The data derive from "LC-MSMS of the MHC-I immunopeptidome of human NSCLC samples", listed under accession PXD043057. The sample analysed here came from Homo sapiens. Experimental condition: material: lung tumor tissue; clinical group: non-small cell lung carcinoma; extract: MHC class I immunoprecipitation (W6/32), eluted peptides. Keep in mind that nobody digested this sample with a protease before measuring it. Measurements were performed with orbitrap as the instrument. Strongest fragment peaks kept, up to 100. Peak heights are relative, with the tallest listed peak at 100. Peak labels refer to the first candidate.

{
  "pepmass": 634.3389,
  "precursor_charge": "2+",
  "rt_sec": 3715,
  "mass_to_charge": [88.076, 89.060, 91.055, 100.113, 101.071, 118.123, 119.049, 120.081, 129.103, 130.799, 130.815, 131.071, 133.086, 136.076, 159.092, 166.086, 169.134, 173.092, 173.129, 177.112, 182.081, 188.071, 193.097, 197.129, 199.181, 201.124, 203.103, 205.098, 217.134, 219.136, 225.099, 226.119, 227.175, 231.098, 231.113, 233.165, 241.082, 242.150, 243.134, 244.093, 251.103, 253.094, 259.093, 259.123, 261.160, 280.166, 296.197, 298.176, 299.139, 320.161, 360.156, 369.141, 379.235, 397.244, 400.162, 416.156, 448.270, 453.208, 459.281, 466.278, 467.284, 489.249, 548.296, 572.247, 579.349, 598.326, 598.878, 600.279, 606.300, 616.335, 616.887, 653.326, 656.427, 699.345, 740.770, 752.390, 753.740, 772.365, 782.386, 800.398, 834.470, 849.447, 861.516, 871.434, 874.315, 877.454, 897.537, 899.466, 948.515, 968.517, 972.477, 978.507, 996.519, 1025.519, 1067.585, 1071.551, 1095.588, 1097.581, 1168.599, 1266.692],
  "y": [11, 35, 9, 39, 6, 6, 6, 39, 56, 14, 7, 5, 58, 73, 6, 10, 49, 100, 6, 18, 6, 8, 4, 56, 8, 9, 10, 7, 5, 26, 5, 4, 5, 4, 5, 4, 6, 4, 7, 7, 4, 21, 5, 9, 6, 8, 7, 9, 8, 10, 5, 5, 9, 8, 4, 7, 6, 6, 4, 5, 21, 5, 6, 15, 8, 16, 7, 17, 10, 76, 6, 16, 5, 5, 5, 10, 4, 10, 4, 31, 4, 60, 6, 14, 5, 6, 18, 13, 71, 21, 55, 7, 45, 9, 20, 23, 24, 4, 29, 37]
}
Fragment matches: 173.092 -> y2 | 320.161 -> y3 | 572.247 -> y5 | 772.365 -> y7 | 871.434 -> y8 | 972.477 -> y9 | 1071.551 -> y10 | 1168.599 -> y11 | 197.129 -> b2 | 296.197 -> b3 | 397.244 -> b4 | 948.515 -> b9 | 1095.588 -> b10 | 548.296 -> b10^2+ | 379.235 -> b4-H2O | 579.349 -> b6-H2O | 169.134 -> a2 | 1067.585 -> a10 | 280.166 -> internal-PVT-H2O | 298.176 -> internal-PVT | 360.156 -> internal-DFP | 400.162 -> internal-HDF | 453.208 -> internal-TVHD | 120.081 -> immonium F
Best match: VPVTVTVHDFPG, secure
Elemental formula: C59H90N14O17 | Precursor error: +1.9 ppm | Matched intensity: 36% | Bond coverage: 8 of 11 | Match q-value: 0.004 | Protein match: Complement C3 (C3, P01024) | Position in protein: 53-64 | Taxon: Homo sapiens | Stretches of unproven order: T6-V7, H8-D9, P11-G12